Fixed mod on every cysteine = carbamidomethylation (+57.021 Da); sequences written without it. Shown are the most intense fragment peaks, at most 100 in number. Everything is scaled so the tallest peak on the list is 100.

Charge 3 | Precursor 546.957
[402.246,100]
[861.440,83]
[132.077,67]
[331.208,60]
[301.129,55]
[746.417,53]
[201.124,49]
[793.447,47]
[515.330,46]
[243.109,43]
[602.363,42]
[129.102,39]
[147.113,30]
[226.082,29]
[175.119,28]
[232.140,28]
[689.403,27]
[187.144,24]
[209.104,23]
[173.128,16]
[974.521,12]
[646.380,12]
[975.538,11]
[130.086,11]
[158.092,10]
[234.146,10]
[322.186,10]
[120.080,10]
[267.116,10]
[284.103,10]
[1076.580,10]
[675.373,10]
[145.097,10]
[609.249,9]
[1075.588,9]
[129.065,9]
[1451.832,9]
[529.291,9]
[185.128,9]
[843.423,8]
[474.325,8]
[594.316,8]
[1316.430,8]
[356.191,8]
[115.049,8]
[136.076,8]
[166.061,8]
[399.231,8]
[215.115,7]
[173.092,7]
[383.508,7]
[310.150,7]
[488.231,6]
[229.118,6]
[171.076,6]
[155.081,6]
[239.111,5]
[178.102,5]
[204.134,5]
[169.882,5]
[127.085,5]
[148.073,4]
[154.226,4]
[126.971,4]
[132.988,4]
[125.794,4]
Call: NQLAHTLN[Deamidated]GSSLAVGR (prob. 99%)
Modified residues: deamidation on N8
Intensity explained: 54%
Bonds covered: 11 of 15
Taxon: Helicobacter pylori
Peak labels:
402.246  y4
861.440  y9
331.208  y3
746.417  y8
201.124  int SL
515.330  y5
243.109  b2
602.363  y6
226.082  b2-NH3
175.119  y1
232.140  y2
209.104  int AH
173.128  int SL-CO
974.521  y10
158.092  y1-NH3
322.186  int LAH
529.291  y11-H2O²⁺
185.128  int LA
356.191  b3
215.115  a2
310.150  int AHT
229.118  int LN[Deamidated]

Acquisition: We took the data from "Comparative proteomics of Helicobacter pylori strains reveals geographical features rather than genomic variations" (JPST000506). Experimental condition: organism: Helicobacter pylori. Digestion protease: trypsin.